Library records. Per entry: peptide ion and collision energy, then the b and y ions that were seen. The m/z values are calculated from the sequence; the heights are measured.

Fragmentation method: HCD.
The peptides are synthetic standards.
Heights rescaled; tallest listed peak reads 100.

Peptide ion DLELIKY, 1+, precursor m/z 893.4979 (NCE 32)
182.081/4 <y1+>
229.118/29 <b2+>
310.176/26 <y2+>
358.161/100 <b3+>
423.260/7 <y3+>
471.245/51 <b4+>
536.344/3 <y4+>
584.329/2 <b5+>

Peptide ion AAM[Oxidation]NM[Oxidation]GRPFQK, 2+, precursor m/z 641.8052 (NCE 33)
143.081/43 <b2+>
147.113/47 <y1+>
275.171/32 <y2+>
290.117/26 <b3+>
404.160/11 <b4+>
497.250/21 <y8++>
519.293/85 <y4+>
570.768/62 <y9++>
606.287/28 <y10++>
675.394/17 <y5+>
732.415/100 <y6+>
764.318/21 <b7+>
879.451/30 <y7+>
993.493/70 <y8+>
1136.498/15 <b10+>

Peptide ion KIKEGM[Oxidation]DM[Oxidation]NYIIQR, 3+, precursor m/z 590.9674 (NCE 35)
175.119/31 <y1+>
208.634/2 <y3++>
242.186/10 <b2+>
265.176/1 <y4++>
303.178/27 <y2+>
370.281/3 <b3+>
409.707/8 <b7++>
416.262/98 <y3+>
483.225/3 <b8++>
499.324/2 <b4+>
529.346/100 <y4+>
540.247/7 <b9++>
556.345/1 <b5+>
608.278/4 <y9++>
621.778/4 <b10++>
692.409/42 <y5+>
703.381/4 <b6+>
765.358/6 <y12++>
806.452/29 <y6+>
818.408/6 <b7+>
821.900/3 <y13++>
953.487/2 <y7+>
965.443/1 <b8+>
1068.514/2 <y8+>
1079.486/2 <b9+>